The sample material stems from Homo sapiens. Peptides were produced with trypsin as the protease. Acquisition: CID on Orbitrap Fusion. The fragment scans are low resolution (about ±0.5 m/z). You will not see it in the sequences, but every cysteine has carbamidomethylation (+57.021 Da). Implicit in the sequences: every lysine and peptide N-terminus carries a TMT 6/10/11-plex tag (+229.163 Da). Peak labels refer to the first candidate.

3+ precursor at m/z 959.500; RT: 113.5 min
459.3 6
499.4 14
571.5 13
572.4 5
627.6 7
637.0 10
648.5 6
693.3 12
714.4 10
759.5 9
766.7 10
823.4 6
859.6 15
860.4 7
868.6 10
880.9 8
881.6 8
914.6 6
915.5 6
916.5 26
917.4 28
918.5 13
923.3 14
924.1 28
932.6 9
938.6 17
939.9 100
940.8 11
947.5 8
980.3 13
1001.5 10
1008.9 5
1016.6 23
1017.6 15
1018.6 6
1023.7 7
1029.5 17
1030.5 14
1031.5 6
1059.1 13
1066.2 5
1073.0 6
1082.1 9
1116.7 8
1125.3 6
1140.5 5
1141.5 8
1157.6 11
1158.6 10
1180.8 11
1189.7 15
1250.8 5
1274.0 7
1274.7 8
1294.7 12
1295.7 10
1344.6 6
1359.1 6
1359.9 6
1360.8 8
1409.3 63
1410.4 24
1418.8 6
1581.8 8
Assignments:
499.4: y4
637.0: b7²⁺
693.3: b8²⁺
714.4: y6
823.4: b10²⁺
880.9: b11²⁺
914.6: y8
938.6: b12²⁺
1001.5: y9
1023.7: b14-H2O²⁺
1073.0: b15-H2O²⁺
1082.1: b15²⁺
1180.8: b17-H2O²⁺
1189.7: b17²⁺
1344.6: y12
Likeliest peptide: KYSSCSTIFLDDSTVSQPNLR
Match confidence: 0.99
Not ruled out: none found
Molecular formula: C119[13C]8H204N30[15N]2O41S
Monoisotopic mass: 2875.4792 Da
Share of listed intensity explained: 18%
Backbone bonds with an ion: 9 of 20
Protein's organism: Homo sapiens
Precursor neutral mass: 2875.478 Da
Residues the ladder does not order: K1-T7, T14-V15, S16-Q17, P18-R21